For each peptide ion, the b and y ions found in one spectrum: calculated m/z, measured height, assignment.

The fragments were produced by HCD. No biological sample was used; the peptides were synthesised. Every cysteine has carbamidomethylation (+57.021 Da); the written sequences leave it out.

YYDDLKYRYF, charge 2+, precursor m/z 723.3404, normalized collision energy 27
166.09 31 y1
327.13 303 b2
329.15 88 y2
388.71 26 y5++
442.16 173 b3
445.25 110 y6++
485.25 207 y3
502.76 152 y7++
557.19 354 b4
559.27 255 b8++
560.28 576 y8++
640.80 190 b9++
641.81 764 y9++
648.31 754 y4
670.27 100 b5
776.41 673 y5
798.37 48 b6
889.49 440 y6
961.43 71 b7
1004.52 312 y7
1117.53 65 b8
1119.55 999 y8
1280.59 10 b9
1282.61 136 y9

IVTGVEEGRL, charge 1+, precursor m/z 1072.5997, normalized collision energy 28
345.22 318 y3
371.23 31 b4
470.30 42 b5
474.27 258 y4
599.34 41 b6
728.38 50 b7
759.40 45 y7
941.51 211 b9
959.52 999 y9

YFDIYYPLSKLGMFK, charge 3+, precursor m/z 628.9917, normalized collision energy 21
147.11 4 y1
294.18 3 y2
311.14 178 b2
426.17 116 b3
482.24 4 y4
510.80 56 y9++
539.25 36 b4
592.33 83 y10++
595.33 4 y5
673.86 247 y11++
702.31 13 b5
730.40 135 y12++
787.92 999 y13++
810.45 9 y7
861.45 151 y14++
865.38 4 b6
1020.59 58 y9
1183.65 3 y10

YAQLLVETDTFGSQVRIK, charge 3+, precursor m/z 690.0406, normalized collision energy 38
147.11 98 y1
235.11 363 b2
260.20 56 y2
363.17 485 b3
365.73 12 y6++
394.24 38 y7++
416.30 192 y3
467.78 77 y8++
476.25 99 b4
515.37 146 y4
518.30 94 y9++
575.81 33 y10++
589.33 37 b5
626.34 136 y11++
643.42 137 y5
688.40 12 b6
690.86 158 y12++
730.46 223 y6
740.39 117 y13++
787.48 999 y7
796.94 54 y14++
853.48 15 y15++
917.51 57 y16++
934.55 532 y8
1035.59 436 y9
1150.62 249 y10
1251.67 352 y11
1380.71 363 y12
1479.78 161 y13
1592.86 42 y14

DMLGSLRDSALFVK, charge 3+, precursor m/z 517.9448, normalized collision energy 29
147.11 128 y1
246.18 105 y2
247.07 252 b2
360.16 18 b3
393.25 40 y3
506.33 9 y4
524.81 18 y9++
568.33 62 y10++
596.84 800 y11++
653.38 999 y12++
664.40 7 y6
718.90 9 y13++

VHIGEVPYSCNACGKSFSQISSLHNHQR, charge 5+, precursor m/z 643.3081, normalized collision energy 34
175.12 320 y1
237.13 517 b2
303.18 114 y2
346.17 128 y5++
350.22 249 b3
366.71 75 b7++
402.71 46 y6++
407.24 72 b4
440.24 193 y3
446.23 56 y7++
489.75 138 y8++
536.28 650 b5
546.29 102 y9++
554.28 291 y4
556.96 24 y14+++
629.31 89 y16+++
635.35 999 b6
652.99 37 y17+++
653.83 83 y11++
691.00 46 y18+++
691.34 333 y5
727.37 71 y12++
732.40 56 b7
744.34 80 y19+++
770.88 117 y13++
773.36 169 y20+++
774.69 41 b21+++
804.42 83 y6
827.71 52 y21+++
834.93 55 y14++
863.44 113 y15++
891.45 103 y7
943.46 102 y16++
978.49 275 y8
978.98 46 y17++
1036.00 38 y18++
1091.57 87 y9
1540.76 30 y13

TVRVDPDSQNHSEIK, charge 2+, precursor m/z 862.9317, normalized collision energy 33
147.11 85 y1
201.12 31 b2
260.20 115 y2
357.22 82 b3
389.24 33 y3
476.27 174 y4
571.32 999 b5
613.33 83 y5
625.30 128 b11++
668.82 144 b12++
727.37 42 y6
733.34 534 b13++
783.40 269 b7
789.88 291 b14++
855.43 80 y7
942.46 139 y8
998.49 64 b9
1112.53 184 b10
1154.54 334 y10
1249.59 80 b11
1465.67 45 b13

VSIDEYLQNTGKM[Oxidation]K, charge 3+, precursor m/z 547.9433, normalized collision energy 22
147.11 7 y1
187.11 270 b2
294.15 7 y2
300.19 8 b3
347.68 4 y6++
411.71 13 y7++
415.22 19 b4
422.24 3 y3
468.25 24 y8++
479.26 10 y4
544.26 8 b5
549.78 81 y9++
580.31 9 y5
614.31 115 y10++
671.82 582 y11++
694.36 19 y6
707.32 5 b6
728.36 999 y12++
771.88 934 y13++
820.41 4 b7
822.41 13 y7
935.50 9 y8
1098.56 4 y9

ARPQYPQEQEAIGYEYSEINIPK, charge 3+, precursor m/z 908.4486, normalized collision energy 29
147.11 145 y1
228.15 321 b2
244.17 879 y2
357.25 118 y3
471.29 193 y4
549.77 149 b9++
584.38 142 y5
614.29 749 b10++
616.32 713 b5
649.81 677 b11++
706.35 232 b12++
734.86 160 b13++
800.45 289 y7
816.39 153 b14++
841.43 222 b7
877.44 152 y15++
880.92 359 b15++
963.51 477 y8
970.47 275 b8
1070.48 188 b18++
1092.56 484 y9
1098.53 142 b9
1227.58 147 b10
1255.62 352 y10
1298.61 589 b11
1312.64 999 y11
1411.70 187 b12
1425.73 159 y12
1468.72 101 b13

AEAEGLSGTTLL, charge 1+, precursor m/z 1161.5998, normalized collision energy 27
201.09 206 b2
245.19 77 y2
272.12 198 b3
346.23 71 y3
401.17 159 b4
458.19 192 b5
504.30 75 y5
571.27 999 b6
591.33 609 y6
658.30 821 b7
704.42 201 y7
715.33 488 b8
761.44 242 y8
816.37 819 b9
890.48 165 y9
917.42 661 b10
961.52 179 y10
1030.51 701 b11

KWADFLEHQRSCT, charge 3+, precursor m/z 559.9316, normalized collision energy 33
120.07 109 y1
158.09 23 b2++
280.10 66 y2
315.18 66 b2
367.13 20 y3
381.20 8 b6++
386.22 28 b3
394.68 471 y6++
459.20 104 y7++
501.25 107 b4
514.25 39 b8++
515.74 133 y8++
523.23 304 y4
578.28 34 b9++
589.27 437 y9++
646.79 297 y10++
648.31 175 b5
651.29 705 y5
656.33 13 b10++
682.31 999 y11++
699.85 11 b11++
761.40 84 b6
775.35 985 y12++
779.86 16 b12++
788.35 675 y6
890.44 67 b7
917.39 442 y7
1027.50 17 b8
1030.47 165 y8
1177.54 57 y9
1292.57 75 y10
1363.61 38 y11

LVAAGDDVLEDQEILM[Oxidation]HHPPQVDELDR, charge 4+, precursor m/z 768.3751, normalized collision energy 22
175.12 35 y1
213.16 363 b2
284.20 119 b3
355.23 41 b4
412.26 11 b5
534.77 45 y9++
603.30 17 y10++
642.31 25 b7
658.32 15 y16+++
671.83 11 y11++
741.38 18 b8
745.35 25 y12++
746.37 27 y6
777.37 47 y19+++
801.89 31 y13++
810.40 30 y20+++
848.74 41 y21+++
858.43 33 y14++
887.08 39 y22+++
906.09 251 y23+++
922.95 32 y15++
929.77 227 y24+++
953.45 999 y25+++
986.47 55 y26+++
1044.49 34 y17++
1068.53 24 y9
1109.02 44 y18++
1165.56 73 y19++
1215.09 19 y20++